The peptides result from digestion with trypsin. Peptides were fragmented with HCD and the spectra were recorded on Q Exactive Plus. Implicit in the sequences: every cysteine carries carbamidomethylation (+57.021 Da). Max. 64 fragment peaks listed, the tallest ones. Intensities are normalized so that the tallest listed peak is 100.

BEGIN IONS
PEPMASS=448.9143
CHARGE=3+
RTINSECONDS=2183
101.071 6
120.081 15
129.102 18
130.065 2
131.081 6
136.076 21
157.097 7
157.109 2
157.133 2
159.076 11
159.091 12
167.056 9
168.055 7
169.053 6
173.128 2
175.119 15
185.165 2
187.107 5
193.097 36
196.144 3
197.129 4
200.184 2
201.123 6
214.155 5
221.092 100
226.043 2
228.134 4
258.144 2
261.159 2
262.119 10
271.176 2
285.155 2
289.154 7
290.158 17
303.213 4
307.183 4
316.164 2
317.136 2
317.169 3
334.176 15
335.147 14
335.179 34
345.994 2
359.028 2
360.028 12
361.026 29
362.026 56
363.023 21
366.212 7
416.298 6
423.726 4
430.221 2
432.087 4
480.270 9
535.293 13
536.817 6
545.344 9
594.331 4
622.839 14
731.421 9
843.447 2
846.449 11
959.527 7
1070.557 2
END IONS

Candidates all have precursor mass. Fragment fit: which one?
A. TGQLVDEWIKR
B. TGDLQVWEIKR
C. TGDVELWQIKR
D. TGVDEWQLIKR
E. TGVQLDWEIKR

E, i.e. TGVQLDWEIKR.

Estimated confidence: confident
Assigned peaks: 175.119 -> y_1 | 535.293 -> y_8-H2O²⁺ | 159.091 -> Imm-W | 159.076 -> b_2 | 846.449 -> y_6 | 545.344 -> y_4 | 480.270 -> y_7²⁺ | 731.421 -> y_5 | 366.212 -> y_5²⁺ | 959.527 -> y_7 | 416.298 -> y_3 | 101.071 -> Imm-Q | 131.081 -> a_2 | 303.213 -> y_2 | 423.726 -> y_6²⁺ | 1070.557 -> y_8-NH3 | 157.109 -> y_1-H2O | 258.144 -> b_3